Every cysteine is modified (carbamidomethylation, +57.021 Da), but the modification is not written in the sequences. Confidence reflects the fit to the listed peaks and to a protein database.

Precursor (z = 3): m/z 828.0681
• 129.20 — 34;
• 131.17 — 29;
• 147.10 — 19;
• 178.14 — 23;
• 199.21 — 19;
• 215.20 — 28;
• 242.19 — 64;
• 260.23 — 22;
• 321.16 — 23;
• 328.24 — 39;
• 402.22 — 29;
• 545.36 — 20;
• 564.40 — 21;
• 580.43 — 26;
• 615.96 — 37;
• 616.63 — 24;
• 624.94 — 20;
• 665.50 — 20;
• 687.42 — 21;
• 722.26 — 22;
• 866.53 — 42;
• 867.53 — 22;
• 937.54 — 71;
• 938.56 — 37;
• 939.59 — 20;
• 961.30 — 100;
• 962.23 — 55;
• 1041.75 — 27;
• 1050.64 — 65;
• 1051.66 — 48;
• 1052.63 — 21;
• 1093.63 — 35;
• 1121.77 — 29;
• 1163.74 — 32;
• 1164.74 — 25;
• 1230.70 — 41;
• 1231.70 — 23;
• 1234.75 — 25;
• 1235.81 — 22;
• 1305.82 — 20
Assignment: LQCCPTSDGSAAAILASEEFVKK - 0.99
Calculated mass: 2481.1880 Da
Backbone bonds with an ion: 10 of 22
Protein: Sterol carrier protein 2 (A0A913X1P3)
Precursor neutral mass: 2481.182 Da
Assignments:
129.20  y1-H2O
147.10  y1
242.19  b2
402.22  b3
580.43  b11-H2O 2+
615.96  b12-H2O 2+
624.94  b12 2+
866.53  y7
867.53  y7 M+1
937.54  y8
938.56  y8 M+1
961.30  y19 2+
1050.64  y9
1051.66  y9 M+1
1163.74  y10
1164.74  y10 M+1
1234.75  y11
1235.81  y11 M+1
1305.82  y12

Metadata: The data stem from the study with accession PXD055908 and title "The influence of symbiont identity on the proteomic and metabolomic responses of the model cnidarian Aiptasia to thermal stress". The sample comes from Exaiptasia diaphana. Sample conditions: material: host tissue fraction (symbionts removed). The peptides come from proteins digested with trypsin. Acquisition details: instrument Orbitrap Fusion Lumos, fragmentation HCD. Fragment tolerance: 0.5 m/z.